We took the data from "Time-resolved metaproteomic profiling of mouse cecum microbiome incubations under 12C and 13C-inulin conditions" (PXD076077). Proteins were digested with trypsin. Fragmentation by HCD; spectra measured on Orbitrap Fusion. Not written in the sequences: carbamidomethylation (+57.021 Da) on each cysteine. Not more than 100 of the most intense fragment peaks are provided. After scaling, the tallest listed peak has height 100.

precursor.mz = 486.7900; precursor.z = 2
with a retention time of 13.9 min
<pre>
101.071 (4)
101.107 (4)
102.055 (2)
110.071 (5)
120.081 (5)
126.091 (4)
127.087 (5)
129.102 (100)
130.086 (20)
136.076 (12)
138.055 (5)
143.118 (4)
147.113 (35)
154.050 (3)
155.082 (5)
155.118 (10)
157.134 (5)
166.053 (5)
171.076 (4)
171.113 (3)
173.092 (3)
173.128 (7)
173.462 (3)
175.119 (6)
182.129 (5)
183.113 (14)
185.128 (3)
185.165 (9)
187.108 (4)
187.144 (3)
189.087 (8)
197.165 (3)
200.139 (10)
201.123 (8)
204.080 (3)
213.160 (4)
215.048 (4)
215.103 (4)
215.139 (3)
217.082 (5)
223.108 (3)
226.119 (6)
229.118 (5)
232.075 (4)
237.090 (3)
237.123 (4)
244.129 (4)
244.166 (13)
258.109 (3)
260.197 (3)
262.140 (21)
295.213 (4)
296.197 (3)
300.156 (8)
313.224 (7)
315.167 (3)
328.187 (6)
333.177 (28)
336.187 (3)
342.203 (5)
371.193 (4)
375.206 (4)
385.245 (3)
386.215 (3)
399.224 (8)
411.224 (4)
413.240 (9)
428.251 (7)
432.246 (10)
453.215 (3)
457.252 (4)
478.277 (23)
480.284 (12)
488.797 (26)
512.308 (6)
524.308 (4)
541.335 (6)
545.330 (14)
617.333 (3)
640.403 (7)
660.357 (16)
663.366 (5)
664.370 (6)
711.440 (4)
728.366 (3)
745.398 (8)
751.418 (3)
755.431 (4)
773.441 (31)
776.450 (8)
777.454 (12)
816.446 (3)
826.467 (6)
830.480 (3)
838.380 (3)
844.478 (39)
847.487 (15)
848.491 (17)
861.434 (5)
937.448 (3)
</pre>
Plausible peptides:
1) KAIDLVADK (99%)
PTMs: none | Calculated mass: 971.5651 Da | Error: +0.3 ppm | Bond coverage: 8 of 8 | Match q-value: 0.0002 | Precursor neutral mass: 971.565 Da
Peak annotations: 147.113: y1, 262.140: y2, 333.177: y3, 432.246: y4, 545.330: y5, 660.357: y6, 773.441: y7, 844.478: y8, 200.139: b2, 313.224: b3, 428.251: b4, 541.335: b5, 640.403: b6, 711.440: b7, 826.467: b8, 129.102: y1-H2O, 130.086: y1-NH3, 244.129: y2-H2O, 315.167: y3-H2O, 755.431: y7-H2O, 182.129: b2-H2O, 183.113: b2-NH3, 295.213: b3-H2O, 296.197: b3-NH3, 411.224: b4-NH3, 524.308: b5-NH3, 101.107: a1, 478.277: precursor-NH3++, 300.156: int AID, 328.187: int DLV, 342.203: int IDL, 399.224: int DLVA, 413.240: int AIDL